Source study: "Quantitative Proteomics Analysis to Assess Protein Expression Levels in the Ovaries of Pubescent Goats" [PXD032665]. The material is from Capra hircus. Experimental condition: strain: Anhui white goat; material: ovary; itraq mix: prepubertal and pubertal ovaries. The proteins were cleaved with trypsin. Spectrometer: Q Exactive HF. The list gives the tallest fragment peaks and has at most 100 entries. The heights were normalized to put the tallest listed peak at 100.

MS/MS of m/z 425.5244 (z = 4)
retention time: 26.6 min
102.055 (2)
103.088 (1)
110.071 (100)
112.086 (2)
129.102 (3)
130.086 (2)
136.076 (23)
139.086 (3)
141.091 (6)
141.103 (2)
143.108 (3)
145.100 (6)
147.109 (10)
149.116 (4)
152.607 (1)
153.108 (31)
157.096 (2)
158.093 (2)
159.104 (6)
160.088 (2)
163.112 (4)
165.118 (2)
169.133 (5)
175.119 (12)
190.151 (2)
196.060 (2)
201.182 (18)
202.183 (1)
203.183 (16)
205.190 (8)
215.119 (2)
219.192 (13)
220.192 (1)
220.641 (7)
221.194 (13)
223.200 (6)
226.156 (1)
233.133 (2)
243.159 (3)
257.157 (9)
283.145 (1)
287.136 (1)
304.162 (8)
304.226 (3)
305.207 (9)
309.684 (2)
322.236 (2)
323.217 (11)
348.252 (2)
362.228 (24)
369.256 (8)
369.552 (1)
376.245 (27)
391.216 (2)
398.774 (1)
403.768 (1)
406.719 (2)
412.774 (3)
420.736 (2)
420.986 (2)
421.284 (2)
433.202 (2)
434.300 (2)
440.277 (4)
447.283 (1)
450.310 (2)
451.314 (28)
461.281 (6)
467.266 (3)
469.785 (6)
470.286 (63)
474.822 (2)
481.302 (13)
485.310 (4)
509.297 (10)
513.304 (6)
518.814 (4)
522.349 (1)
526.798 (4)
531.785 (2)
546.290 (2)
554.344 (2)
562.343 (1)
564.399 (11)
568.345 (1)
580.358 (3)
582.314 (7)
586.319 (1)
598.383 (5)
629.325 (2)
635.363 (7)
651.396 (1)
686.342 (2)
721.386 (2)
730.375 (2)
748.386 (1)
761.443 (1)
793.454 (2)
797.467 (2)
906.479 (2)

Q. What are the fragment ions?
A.
y1: 451.314
y2: 564.399
b1 2+: 369.256
b2 2+: 412.774
b3 2+: 470.286
b4 2+: 518.814
b5 2+: 568.345
b2-H2O 2+: 403.768
b3-H2O 2+: 461.281

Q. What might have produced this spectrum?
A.
* (+304.21)-K(+304.21)SDPVIK(+304.21), very strong, 98%

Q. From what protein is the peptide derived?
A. NADH-cytochrome b5 reductase 3 (A0A8C2N7R3), residues 178 to 184; the same sequence is also encoded elsewhere (other genes: 9).